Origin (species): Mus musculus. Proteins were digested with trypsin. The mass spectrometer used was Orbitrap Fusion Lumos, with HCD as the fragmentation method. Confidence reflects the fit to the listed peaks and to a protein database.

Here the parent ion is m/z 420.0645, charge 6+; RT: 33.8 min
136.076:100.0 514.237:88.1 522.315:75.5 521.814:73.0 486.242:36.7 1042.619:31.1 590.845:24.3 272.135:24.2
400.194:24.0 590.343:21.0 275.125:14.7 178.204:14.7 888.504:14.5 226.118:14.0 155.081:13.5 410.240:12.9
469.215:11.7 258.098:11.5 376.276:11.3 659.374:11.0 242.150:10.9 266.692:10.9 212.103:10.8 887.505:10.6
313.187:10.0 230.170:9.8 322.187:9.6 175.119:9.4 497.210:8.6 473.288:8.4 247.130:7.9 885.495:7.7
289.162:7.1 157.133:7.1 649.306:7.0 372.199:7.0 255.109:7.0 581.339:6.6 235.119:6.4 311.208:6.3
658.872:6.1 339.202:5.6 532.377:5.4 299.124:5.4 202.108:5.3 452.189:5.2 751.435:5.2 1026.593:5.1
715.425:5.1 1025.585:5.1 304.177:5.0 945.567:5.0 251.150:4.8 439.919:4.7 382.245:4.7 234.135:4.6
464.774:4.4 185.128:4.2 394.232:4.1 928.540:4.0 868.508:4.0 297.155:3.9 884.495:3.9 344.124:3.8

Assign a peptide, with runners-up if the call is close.
RDQNYPGAIAIHHPNVAEK(+229.16)R
Reliability: near certain

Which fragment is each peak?
- y1, 175.119
- y2, 532.377
- y2 2+, 266.692
- y6, 945.567
- y6 2+, 473.288
- y7, 1042.619
- y7 2+, 521.814
- y8 2+, 590.343
- y9 2+, 658.872
- y14 3+, 581.339
- b2, 272.135
- b3, 400.194
- b4, 514.237
- y6-NH3, 928.540
- y6-NH3 2+, 464.774
- y7-NH3, 1025.585
- b2-NH3, 255.109
- b4-NH3, 497.210
- a3, 372.199
- a4, 486.242
- PG internal, 155.081
- AI-CO internal, 157.133
- AI internal, 185.128
- PN internal, 212.103
- PGA internal, 226.118
- HP internal, 235.119
- GAI internal, 242.150
- HH-CO internal, 247.130
- IH internal, 251.150
- HH internal, 275.125
- GAIA internal, 313.187
- AIH internal, 322.187
- PGAI internal, 339.202
- PGAIA internal, 410.240
- PNVAEK(+229.16) internal, 868.508
- immonium Y, 136.076
- cleaved tag, 230.170
- y7 2+ isotope, 522.315
- y8 2+ isotope, 590.845
- y7-NH3 isotope, 1026.593

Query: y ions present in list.
y1, y2, y6, y7, y8, y9 and y14.